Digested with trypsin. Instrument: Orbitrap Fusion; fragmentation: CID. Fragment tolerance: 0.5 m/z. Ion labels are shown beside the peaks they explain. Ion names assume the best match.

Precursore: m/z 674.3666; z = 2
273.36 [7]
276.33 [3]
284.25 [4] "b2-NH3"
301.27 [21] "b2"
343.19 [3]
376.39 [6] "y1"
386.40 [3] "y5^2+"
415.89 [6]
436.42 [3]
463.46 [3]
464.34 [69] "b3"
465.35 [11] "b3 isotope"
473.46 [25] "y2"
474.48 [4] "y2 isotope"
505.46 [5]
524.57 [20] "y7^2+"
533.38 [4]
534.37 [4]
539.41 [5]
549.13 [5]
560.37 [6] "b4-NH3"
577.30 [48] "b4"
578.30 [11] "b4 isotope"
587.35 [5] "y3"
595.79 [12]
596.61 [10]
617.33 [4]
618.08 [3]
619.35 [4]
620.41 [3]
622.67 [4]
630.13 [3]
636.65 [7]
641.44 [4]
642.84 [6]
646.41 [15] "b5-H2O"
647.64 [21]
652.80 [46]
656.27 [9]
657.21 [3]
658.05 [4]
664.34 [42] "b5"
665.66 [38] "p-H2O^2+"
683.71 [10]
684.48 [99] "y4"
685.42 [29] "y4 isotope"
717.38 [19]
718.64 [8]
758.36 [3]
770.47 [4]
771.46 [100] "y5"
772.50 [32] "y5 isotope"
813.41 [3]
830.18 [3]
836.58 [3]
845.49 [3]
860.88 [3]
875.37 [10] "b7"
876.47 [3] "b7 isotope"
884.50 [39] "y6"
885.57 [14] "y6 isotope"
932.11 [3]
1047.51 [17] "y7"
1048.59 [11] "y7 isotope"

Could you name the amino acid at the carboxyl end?
K, that is, lysine.

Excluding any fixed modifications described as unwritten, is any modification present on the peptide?
Yes, it is modified: a TMT 6/10/11-plex tag on K9.

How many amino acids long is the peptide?
Peptide length = 9 residues.

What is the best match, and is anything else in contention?
  NWYISPNPK(+229.16), probability 99%

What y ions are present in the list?
y1, y2, y3, y4, y5, y6 and y7.

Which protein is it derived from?
Collagen alpha-1(I) chain (Col1a1, P11087), residues 1300 to 1308.